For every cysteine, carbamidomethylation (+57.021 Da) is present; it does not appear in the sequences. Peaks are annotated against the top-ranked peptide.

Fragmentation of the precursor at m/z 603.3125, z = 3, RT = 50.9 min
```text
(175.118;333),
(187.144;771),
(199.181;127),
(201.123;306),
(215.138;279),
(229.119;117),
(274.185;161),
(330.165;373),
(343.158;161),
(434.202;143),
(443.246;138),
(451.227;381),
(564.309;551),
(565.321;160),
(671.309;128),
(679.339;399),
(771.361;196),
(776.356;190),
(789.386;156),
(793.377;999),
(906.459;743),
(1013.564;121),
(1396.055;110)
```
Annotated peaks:
y1: 175.12
y3: 451.23
y4: 564.31
y5: 679.34
y6: 793.38
y7: 906.46
b2: 215.14
b3: 330.17
b4: 443.25
b7: 789.39
y3-NH3: 434.20
y6-NH3: 776.36
b6-NH3: 671.31
b7-H2O: 771.36
a2: 187.14
internal LD-CO: 201.12
internal LD: 229.12
internal IND: 343.16
ID: TLDIMNTLINDIFER
Estimated confidence: 0.99
Lower-ranked matches: none
Matched intensity: 90% | Bond coverage: 10 of 14 | Order taken from the database: T1-L2, M5-T7, F13-E14

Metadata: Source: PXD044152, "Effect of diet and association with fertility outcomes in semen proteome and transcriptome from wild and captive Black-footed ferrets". Organism of origin: Mustela nigripes. Recorded for this sample: material: semen (pooled by diet group); method: C18 nanoLC 60 min, Orbitrap Exploris 480, data-dependent acquisition. Protein digestion was performed with trypsin.